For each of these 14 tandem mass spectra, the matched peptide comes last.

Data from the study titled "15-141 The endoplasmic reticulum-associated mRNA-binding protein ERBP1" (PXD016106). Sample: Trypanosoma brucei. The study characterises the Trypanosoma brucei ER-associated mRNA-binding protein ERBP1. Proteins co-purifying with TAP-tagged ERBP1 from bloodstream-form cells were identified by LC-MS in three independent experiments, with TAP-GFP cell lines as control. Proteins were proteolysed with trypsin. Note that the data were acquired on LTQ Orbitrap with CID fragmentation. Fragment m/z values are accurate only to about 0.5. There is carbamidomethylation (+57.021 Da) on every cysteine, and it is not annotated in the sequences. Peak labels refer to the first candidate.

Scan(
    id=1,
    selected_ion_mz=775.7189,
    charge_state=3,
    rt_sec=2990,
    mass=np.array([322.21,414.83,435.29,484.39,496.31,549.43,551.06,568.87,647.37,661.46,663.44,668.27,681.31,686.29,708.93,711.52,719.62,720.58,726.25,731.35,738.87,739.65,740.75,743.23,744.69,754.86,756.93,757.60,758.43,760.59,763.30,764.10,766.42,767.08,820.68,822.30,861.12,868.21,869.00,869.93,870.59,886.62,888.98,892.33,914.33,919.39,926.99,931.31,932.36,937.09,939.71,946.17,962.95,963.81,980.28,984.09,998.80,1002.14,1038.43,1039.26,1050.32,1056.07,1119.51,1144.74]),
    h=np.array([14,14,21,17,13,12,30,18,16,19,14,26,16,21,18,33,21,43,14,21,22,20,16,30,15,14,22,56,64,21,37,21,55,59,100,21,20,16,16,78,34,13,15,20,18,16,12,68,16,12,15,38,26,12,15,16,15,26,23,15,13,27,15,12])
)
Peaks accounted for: 322.21 [y2], 435.29 [y3], 663.44 [y5], 892.33 [y7], 720.58 [y11^2+], 820.68 [y13^2+], 869.93 [y14^2+], 919.39 [y15^2+], 962.95 [y16^2+], 998.80 [y17^2+], 686.29 [b7], 757.60 [b8], 886.62 [b9], 946.17 [b17^2+]
Top hit: ESLASVVAEQQQYTQDIIM(ox)R (prob. 99%)
PTMs: oxidation on M19
Calculated mass: 2324.1318 Da
Precursor error: +1.3 ppm
Intensity explained: 30%
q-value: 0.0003

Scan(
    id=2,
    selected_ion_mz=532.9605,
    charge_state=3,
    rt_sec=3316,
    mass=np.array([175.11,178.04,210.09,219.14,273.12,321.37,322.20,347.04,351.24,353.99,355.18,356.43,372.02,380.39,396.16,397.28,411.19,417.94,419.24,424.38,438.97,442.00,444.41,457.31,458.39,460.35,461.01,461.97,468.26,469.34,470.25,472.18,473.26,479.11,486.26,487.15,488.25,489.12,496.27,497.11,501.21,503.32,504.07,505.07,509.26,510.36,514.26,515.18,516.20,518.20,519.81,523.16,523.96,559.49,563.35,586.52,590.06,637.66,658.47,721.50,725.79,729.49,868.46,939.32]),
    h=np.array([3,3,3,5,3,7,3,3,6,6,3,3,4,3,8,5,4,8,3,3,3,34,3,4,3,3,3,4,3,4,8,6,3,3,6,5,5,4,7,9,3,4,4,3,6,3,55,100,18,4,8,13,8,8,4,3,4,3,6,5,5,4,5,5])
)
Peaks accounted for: 472.18 [y4], 559.49 [y5], 658.47 [y6], 729.49 [y7], 721.50 [b6], 868.46 [b7]
Top hit: VPYTFLFAVSPEVK (prob. 90%)
PTMs: none
Calculated mass: 1595.8599 Da
Precursor error: -0.2 ppm
Intensity explained: 7%
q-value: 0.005

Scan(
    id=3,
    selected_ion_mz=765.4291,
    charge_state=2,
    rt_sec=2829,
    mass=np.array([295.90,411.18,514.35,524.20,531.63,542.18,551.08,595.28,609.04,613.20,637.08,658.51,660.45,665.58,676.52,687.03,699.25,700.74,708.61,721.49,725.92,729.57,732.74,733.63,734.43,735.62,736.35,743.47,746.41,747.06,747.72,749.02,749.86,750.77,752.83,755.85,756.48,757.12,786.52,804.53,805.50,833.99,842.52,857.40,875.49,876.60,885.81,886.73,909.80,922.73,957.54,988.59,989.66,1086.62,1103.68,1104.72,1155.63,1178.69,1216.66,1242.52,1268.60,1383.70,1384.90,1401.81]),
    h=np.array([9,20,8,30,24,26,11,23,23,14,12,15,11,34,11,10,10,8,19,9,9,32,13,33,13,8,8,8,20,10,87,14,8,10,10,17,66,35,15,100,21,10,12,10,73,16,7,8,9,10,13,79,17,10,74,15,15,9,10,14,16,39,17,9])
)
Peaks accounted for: 660.45 [y5], 747.72 [y6], 804.53 [y7], 875.49 [y8], 988.59 [y9], 1103.68 [y10], 1216.66 [y11], 609.04 [y11^2+], 665.58 [y12^2+], 542.18 [b5], 1155.63 [b11], 1268.60 [b12], 1383.70 [b13], 786.52 [y7-H2O], 857.40 [y8-H2O], 1086.62 [y10-NH3], 700.74 [y13-NH3^2+], 524.20 [b5-H2O], 514.35 [a5 or y4-NH3], 756.48 [precursor-H2O^2+], 805.50 [y7 isotope], 876.60 [y8 isotope], 989.66 [y9 isotope], 1104.72 [y10 isotope], 1384.90 [b13 isotope]
Top hit: LSLIDLAGSERLDK (prob. 99%)
PTMs: none
Calculated mass: 1528.8461 Da
Precursor error: -1.6 ppm
Intensity explained: 61%
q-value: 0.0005

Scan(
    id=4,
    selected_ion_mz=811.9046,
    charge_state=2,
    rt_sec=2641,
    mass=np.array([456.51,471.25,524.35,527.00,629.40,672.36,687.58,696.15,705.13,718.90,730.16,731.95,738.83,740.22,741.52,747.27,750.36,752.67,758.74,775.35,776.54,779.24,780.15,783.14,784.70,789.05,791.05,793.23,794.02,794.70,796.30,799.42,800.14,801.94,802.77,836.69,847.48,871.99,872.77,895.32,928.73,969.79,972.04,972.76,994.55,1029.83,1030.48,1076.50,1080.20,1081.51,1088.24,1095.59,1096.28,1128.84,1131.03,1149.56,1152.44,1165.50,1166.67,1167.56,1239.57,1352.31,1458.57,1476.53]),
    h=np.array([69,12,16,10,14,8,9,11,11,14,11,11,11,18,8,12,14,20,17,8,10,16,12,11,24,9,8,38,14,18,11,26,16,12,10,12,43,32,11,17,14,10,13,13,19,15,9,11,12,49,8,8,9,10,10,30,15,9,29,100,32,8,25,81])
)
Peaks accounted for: 456.51 [y4], 847.48 [y7], 994.55 [y8], 1081.51 [y9], 1152.44 [y10], 1239.57 [y11], 471.25 [b5], 629.40 [b7], 1167.56 [b11], 524.35 [b6-H2O], 1149.56 [b11-H2O], 776.54 [y14^2+ or b8]
Top hit: AAQLSASFCCAPLVK (prob. 99%)
PTMs: only the fixed ones
Calculated mass: 1621.7956 Da
Precursor error: -0.6 ppm
Intensity explained: 34%
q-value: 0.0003

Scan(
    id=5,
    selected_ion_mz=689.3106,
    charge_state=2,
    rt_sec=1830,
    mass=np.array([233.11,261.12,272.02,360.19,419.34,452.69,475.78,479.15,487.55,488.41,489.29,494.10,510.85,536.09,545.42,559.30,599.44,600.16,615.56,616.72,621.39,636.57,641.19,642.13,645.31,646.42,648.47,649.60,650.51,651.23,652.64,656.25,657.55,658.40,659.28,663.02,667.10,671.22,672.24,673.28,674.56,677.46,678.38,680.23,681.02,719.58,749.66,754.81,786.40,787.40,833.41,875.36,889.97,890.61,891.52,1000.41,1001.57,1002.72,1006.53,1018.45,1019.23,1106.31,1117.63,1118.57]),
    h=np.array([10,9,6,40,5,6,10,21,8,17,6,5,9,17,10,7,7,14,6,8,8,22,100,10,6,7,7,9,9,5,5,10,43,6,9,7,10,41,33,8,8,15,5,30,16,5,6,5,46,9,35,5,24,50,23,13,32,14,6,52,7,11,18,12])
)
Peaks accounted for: 272.02 [y2], 419.34 [y3], 621.39 [y5], 833.41 [y7], 890.61 [y8], 1018.45 [y9], 1117.63 [y10], 559.30 [y10^2+], 261.12 [b2], 360.19 [b3], 488.41 [b4], 545.42 [b5], 1106.31 [b10], 1000.41 [y9-H2O], 233.11 [a2], 680.23 [precursor-H2O^2+], 489.29 [b4 isotope], 891.52 [y8 isotope], 1118.57 [y10 isotope]
Top hit: M(ox)IVQGPDSDM(ox)PR (prob. 99%)
PTMs: oxidation on M1 and oxidation on M10
Calculated mass: 1376.6064 Da
Precursor error: +0.2 ppm
Intensity explained: 35%
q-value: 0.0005

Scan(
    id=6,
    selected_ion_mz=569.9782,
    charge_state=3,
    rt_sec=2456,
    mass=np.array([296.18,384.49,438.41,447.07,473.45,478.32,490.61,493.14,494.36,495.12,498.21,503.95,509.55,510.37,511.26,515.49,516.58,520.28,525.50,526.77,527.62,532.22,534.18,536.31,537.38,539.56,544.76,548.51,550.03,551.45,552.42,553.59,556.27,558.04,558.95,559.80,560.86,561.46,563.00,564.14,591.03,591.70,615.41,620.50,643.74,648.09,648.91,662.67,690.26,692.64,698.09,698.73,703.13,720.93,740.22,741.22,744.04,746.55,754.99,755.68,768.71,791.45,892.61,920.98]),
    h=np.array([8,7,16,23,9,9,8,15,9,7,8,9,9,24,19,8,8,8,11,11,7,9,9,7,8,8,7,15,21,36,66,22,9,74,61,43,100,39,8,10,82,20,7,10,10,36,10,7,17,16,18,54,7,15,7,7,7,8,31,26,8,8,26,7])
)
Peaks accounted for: 473.45 [y4], 620.50 [y5], 478.32 [y8^2+], 591.03 [y10^2+], 648.09 [y11^2+], 698.73 [y12^2+], 754.99 [y13^2+], 503.95 [y13^3+], 544.76 [b10^2+], 296.18 [b3-NH3], 564.14 [precursor-H2O^3+]
Top hit: QAITNPQSTFFAVKR (prob. 99%)
PTMs: none
Calculated mass: 1706.9104 Da
Precursor error: +1.4 ppm
Intensity explained: 21%
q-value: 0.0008

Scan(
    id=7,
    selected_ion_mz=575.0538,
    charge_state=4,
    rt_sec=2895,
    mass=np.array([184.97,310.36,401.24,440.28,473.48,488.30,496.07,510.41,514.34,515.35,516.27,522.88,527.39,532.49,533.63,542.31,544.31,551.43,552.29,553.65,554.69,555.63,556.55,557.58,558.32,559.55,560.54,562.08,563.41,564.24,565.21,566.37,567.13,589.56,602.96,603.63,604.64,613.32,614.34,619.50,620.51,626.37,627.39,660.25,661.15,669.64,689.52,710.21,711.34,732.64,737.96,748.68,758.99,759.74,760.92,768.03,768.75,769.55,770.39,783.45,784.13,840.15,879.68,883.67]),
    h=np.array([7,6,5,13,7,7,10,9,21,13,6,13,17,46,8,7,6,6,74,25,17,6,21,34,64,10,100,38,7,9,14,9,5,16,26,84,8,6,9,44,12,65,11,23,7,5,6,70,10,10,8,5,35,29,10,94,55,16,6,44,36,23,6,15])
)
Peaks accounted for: 532.49 [y4], 619.50 [y5], 310.36 [y5^2+], 732.64 [y6], 879.68 [y7], 710.21 [b14^2+], 783.45 [b15^2+], 522.88 [b15^3+], 840.15 [b16^2+], 560.54 [b16^3+], 883.67 [b17^2+], 589.56 [b17^3+], 514.34 [y4-H2O], 558.32 [y15^3+ or b11-H2O^2+], 626.37 [b6 or y11^2+], 533.63 [y4 isotope], 620.51 [y5 isotope]
Top hit: TSPKPDPHEGSSVVFLSPIFR (prob. 90%)
PTMs: none
Calculated mass: 2296.1852 Da
Precursor error: +0.4 ppm
Intensity explained: 39%
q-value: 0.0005

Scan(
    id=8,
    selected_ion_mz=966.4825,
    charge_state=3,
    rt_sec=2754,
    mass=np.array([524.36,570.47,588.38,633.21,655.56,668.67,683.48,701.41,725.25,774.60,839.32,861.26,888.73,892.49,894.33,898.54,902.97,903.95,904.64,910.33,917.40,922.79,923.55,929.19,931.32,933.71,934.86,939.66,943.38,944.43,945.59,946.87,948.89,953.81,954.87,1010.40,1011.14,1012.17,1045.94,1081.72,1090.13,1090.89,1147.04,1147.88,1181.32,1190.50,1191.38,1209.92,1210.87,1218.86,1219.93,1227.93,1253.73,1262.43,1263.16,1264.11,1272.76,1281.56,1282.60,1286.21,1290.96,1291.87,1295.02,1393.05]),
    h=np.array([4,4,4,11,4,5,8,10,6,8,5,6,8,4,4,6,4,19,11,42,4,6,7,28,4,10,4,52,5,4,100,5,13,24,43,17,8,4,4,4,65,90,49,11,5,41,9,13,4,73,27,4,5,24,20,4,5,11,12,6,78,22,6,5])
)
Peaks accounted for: 524.36 [y9^2+], 633.21 [y11^2+], 774.60 [y14^2+], 902.97 [y16^2+], 953.81 [y17^2+], 1010.40 [y18^2+], 1090.13 [y19^2+], 1147.04 [y20^2+], 1190.50 [y21^2+], 1218.86 [y22^2+], 1262.43 [y23^2+], 1290.96 [y24^2+], 929.19 [y26^3+], 1281.56 [y24-H2O^2+], 701.41 [b8-H2O]
Top hit: IGM(ox)GSGSICITQEVLACGRPQATAIYK (prob. 99%)
PTMs: oxidation on M3
Calculated mass: 2896.4245 Da
Precursor error: +0.4 ppm
Intensity explained: 41%
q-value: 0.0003

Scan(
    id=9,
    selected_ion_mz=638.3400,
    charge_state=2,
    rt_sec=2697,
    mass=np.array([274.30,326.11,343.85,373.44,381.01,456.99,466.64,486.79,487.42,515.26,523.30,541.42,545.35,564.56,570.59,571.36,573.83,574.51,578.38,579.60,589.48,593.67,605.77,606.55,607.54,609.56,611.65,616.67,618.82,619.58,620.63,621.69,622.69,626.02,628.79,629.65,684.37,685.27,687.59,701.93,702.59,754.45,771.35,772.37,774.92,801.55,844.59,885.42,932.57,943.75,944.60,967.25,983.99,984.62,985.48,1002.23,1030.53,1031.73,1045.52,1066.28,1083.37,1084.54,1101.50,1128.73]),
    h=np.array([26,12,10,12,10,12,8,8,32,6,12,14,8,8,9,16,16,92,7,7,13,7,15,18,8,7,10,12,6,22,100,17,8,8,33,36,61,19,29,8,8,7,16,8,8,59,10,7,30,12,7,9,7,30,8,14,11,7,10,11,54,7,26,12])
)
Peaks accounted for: 274.30 [y2], 373.44 [y3], 487.42 [y4], 574.51 [y5], 687.59 [y6], 801.55 [y7], 932.57 [y8], 1045.52 [y9], 523.30 [y9^2+], 573.83 [y10^2+], 589.48 [b5], 702.59 [b6], 1101.50 [b10], 1128.73 [y10-H2O], 571.36 [b5-H2O], 684.37 [b6-H2O], 771.35 [b7-H2O], 885.42 [b8-H2O], 984.62 [b9-H2O], 629.65 [precursor-H2O^2+], 685.27 [b6-H2O isotope], 772.37 [b7-H2O isotope]
Top hit: ETIMNLSNVVR (prob. 99%)
PTMs: none
Calculated mass: 1274.6653 Da
Precursor error: +0.1 ppm
Intensity explained: 50%
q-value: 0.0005

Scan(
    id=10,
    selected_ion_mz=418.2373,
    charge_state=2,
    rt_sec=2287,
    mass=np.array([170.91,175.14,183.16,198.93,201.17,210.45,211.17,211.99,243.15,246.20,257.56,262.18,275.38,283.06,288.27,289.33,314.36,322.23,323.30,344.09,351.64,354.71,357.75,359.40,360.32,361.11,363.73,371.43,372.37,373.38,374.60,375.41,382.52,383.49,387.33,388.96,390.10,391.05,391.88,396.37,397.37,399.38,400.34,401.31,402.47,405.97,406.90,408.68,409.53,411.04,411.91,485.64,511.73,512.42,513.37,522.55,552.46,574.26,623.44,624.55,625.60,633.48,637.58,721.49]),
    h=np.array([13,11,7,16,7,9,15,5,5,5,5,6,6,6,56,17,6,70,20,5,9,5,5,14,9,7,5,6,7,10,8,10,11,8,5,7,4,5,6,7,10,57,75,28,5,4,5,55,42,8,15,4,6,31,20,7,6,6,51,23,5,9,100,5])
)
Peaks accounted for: 175.14 [y1], 262.18 [y2], 375.41 [y3], 637.58 [y5], 314.36 [b3], 574.26 [b5], 633.48 [a6]
Top hit: VVDFISR (prob. 85%)
PTMs: none
Calculated mass: 834.4600 Da
Precursor error: +0.1 ppm
Intensity explained: 15%
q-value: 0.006

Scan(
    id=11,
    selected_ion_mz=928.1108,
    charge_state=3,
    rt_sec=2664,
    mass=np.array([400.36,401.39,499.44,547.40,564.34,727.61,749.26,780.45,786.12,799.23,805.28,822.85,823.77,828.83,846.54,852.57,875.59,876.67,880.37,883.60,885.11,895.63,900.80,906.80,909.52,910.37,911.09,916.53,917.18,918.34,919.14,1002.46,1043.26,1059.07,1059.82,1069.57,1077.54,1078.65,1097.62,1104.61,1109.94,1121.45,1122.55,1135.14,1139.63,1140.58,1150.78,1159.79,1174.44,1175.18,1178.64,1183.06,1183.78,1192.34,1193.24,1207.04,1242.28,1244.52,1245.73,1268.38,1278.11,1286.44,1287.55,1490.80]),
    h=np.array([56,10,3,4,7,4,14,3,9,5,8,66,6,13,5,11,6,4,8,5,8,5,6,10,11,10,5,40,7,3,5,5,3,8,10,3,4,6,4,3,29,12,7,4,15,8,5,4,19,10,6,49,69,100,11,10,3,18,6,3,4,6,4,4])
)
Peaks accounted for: 400.36 [y4], 749.26 [y14^2+], 822.85 [y15^2+], 880.37 [y16^2+], 1059.07 [y19^2+], 1109.94 [y20^2+], 786.12 [y21^3+], 1207.04 [y22^2+], 1242.28 [y23^2+], 780.45 [b8], 1139.63 [b11], 1286.44 [b12], 828.83 [b16^2+], 1077.54 [b20^2+], 1192.34 [b22^2+], 1121.45 [b11-H2O], 1183.06 [b22-H2O^2+], 401.39 [y4 isotope], 1140.58 [b11 isotope], 1287.55 [b12 isotope]
Top hit: EVAAGHTNIMDFPSADEIRVNDPAGR (prob. 90%)
PTMs: none
Calculated mass: 2781.3140 Da
Precursor error: -1.2 ppm
Intensity explained: 53%
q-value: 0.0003

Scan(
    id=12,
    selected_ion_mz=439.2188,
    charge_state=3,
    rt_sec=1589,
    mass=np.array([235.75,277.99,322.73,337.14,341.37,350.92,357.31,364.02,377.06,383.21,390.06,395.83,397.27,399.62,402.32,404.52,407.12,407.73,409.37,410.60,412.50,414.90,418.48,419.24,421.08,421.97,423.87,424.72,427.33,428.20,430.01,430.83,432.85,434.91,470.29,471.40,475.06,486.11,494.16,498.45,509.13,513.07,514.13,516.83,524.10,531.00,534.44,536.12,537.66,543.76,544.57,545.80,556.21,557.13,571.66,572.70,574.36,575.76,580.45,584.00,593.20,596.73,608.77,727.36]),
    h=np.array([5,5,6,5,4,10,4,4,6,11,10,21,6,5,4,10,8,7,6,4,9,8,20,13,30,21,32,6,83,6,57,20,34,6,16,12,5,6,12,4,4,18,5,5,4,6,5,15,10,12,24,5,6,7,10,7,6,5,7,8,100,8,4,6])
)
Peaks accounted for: 383.21 [y3], 470.29 [y4], 544.57 [y10^2+], 593.20 [y11^2+], 395.83 [y11^3+], 423.87 [b8^2+], 584.00 [y11-H2O^2+], 414.90 [b8-H2O^2+]
Top hit: MPQSVTTTSAHR (prob. 99%)
PTMs: none
Calculated mass: 1314.6350 Da
Precursor error: -0.4 ppm
Intensity explained: 27%
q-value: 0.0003

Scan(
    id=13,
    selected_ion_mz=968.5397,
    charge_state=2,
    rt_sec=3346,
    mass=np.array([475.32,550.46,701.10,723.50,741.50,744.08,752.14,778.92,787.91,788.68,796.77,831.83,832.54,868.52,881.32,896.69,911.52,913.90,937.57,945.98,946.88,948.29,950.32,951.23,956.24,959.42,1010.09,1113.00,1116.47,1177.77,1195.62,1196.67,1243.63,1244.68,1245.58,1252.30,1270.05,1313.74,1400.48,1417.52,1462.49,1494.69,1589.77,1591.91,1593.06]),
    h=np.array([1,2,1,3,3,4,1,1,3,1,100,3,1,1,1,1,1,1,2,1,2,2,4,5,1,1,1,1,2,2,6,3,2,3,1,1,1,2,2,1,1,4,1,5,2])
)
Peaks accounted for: 1195.62 [y11], 1494.69 [y14], 1591.91 [y15], 796.77 [y15^2+], 831.83 [y16^2+], 741.50 [b8], 723.50 [b8-H2O], 1196.67 [y11 isotope], 1593.06 [y15 isotope]
Top hit: DGTAPPTTPNIAVLLQVTK (prob. 90%)
PTMs: none
Calculated mass: 1935.0677 Da
Precursor error: -1.5 ppm
Intensity explained: 68%
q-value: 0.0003

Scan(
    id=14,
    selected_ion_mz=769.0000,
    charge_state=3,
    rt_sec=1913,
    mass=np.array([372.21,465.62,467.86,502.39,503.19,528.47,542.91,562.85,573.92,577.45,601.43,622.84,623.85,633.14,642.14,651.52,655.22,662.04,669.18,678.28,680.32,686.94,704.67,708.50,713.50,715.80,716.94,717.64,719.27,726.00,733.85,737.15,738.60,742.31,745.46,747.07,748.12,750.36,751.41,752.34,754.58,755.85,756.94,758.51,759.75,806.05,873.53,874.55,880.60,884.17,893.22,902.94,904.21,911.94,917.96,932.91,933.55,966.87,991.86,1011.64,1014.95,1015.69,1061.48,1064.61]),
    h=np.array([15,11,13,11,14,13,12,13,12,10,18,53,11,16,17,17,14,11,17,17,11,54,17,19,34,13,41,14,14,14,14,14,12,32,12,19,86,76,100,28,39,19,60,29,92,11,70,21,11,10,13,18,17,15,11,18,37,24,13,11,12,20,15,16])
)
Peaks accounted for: 933.55 [y8], 716.94 [y13^2+], 502.39 [b4], 873.53 [b7], 542.91 [b9^2+], 622.84 [b10^2+], 651.52 [b11^2+], 686.94 [b12^2+], 911.94 [b16^2+], 1011.64 [b18^2+], 874.55 [b7 isotope]
Top hit: TRDECPNPNCGAGVFM(ox)AQHK (prob. 99%)
PTMs: oxidation on M16
Calculated mass: 2303.9834 Da
Precursor error: -2.3 ppm
Intensity explained: 22%
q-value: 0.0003